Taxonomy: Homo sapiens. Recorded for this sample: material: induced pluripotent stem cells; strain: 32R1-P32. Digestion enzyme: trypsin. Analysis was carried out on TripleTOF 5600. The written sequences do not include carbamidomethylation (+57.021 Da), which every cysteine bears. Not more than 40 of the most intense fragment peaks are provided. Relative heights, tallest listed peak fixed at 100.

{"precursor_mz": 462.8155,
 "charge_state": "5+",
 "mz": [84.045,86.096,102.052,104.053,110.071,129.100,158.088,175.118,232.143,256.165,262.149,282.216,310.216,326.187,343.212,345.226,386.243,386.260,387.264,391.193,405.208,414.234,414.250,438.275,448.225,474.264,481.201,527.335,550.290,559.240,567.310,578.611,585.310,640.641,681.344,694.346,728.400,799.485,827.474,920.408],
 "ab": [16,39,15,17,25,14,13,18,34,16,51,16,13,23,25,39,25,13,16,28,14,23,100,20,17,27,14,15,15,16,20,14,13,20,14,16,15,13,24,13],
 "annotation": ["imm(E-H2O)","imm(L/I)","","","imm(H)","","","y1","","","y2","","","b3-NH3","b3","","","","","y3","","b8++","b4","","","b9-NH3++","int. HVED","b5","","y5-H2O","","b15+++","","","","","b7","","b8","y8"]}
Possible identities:
1. RVSALNSVHCEHVEDEGESR, 0.99
Modified residues: only the fixed ones
Matched intensity: 55%
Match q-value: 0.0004
Observed mass: 2309.041 Da